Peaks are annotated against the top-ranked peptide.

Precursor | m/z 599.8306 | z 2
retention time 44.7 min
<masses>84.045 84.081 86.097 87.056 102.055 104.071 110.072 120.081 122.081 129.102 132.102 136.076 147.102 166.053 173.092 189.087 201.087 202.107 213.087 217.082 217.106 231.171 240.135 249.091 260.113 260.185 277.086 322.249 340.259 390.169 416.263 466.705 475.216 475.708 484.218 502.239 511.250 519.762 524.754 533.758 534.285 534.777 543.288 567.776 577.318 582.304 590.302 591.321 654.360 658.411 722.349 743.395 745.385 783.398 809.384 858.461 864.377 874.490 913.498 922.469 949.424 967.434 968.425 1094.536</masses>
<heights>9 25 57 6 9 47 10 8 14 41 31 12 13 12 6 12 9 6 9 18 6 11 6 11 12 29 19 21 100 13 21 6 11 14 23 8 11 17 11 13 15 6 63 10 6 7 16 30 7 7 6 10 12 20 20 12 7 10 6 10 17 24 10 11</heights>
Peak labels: {"132.10": "y1 +L", "416.26": "y3 +QR", "913.50": "y8", "654.36": "b6", "783.40": "b7 +E", "534.29": "b9^2+ +QR", "591.32": "parent-17^2+", "84.05": "imm E-18", "86.10": "imm L/I", "102.06": "imm E"}
Interpretation: REAPSIEQRL, probability 0.90
Molecular formula: C50H87N17O17
Monoisotopic mass: 1197.6466 Da
Intensity explained: 19%
Species: Homo sapiens

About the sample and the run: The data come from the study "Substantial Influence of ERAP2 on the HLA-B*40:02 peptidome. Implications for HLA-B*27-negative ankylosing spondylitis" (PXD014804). The analysed material came from Homo sapiens. Recorded for this sample: strain: HMy2.C1R transfected with HLA-B*40:02; material: B lymphoblastoid cells; extract: HLA class I-bound peptides (W6/32 immunoaffinity, acid elution). No digest: the peptides were measured without adding a protease. Recorded with HCD fragmentation (instrument: Q Exactive).